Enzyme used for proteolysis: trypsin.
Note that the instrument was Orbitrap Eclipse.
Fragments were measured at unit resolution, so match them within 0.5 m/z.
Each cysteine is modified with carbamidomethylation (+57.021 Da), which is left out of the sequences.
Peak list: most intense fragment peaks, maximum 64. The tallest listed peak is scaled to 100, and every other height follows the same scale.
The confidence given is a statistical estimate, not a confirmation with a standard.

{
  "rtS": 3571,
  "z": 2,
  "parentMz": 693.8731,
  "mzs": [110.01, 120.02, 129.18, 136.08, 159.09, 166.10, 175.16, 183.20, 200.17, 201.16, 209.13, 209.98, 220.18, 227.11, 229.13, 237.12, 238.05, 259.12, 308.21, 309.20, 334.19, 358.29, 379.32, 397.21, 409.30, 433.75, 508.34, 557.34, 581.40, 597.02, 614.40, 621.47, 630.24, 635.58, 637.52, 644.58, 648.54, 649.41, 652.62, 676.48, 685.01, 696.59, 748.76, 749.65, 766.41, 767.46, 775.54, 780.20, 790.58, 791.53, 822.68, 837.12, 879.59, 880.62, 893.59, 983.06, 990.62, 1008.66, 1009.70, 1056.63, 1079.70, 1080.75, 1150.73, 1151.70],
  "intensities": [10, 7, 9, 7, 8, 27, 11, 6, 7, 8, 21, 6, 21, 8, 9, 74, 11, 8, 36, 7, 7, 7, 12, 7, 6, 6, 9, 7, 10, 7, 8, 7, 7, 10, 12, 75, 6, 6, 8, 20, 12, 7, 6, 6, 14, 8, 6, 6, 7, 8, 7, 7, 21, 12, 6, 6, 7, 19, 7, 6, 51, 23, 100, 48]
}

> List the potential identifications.
VHAAELETIFTR
Assignment confidence: secure
Lower-ranked matches: none

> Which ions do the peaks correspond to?
y1: 175.16
y5: 637.52
y6: 766.41
y7: 879.59
y8: 1008.66
y9: 1079.70
y10: 1150.73
y11^2: 644.58
b2: 237.12
b3: 308.21
b4: 379.32
b5: 508.34
b6: 621.47
y8-H2O: 990.62
y11-H2O^2: 635.58
b2-NH3: 220.18
a2: 209.13
precursor-H2O^2: 685.01
y6 isotope: 767.46
y7 isotope: 880.62
y8 isotope: 1009.70
y9 isotope: 1080.75
y10 isotope: 1151.70